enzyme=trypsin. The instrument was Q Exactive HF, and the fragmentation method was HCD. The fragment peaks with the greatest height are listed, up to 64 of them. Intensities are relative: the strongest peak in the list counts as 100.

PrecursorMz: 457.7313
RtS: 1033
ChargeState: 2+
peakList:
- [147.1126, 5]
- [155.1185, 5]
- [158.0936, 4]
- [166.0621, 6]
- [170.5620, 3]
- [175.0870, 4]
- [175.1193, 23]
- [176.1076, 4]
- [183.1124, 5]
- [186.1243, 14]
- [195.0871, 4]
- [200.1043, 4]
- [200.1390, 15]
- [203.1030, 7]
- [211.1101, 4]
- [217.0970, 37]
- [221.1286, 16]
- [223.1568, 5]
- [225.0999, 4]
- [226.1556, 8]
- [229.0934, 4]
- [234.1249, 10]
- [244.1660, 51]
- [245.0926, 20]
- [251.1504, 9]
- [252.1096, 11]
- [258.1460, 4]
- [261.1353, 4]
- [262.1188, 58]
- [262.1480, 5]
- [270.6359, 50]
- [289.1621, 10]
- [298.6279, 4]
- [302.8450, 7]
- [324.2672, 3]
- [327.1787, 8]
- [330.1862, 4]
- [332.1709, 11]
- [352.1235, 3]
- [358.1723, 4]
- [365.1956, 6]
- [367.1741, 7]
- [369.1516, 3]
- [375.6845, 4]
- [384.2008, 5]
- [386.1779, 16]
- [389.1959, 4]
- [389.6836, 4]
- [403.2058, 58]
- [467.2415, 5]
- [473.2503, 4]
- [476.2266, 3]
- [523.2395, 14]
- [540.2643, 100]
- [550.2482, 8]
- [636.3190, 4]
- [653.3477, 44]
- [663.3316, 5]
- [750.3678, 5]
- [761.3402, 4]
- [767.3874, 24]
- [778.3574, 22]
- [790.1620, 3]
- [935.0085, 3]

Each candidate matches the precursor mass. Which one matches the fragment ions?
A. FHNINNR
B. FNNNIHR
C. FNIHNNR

Choice C, FNIHNNR. Ion types: b and y; matched: 5 for A, 6 for B and 10 for C.

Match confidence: 99%
Peaks accounted for:
y1	175.1193
y2	289.1621
y3	403.2058
y4	540.2643
y4 2+	270.6359
y5	653.3477
y5 2+	327.1787
y6	767.3874
y6 2+	384.2008
b2	262.1188
y1-NH3	158.0936
y3-NH3	386.1779
y4-NH3	523.2395
y5-NH3	636.3190
y6-NH3	750.3678
y6-NH3 2+	375.6845
b2-NH3	245.0926
b3-NH3	358.1723
a2	234.1249
internal-IH-CO	223.1568
internal-NN	229.0934
internal-IH	251.1504
internal-HN	252.1096
internal-NIH	365.1956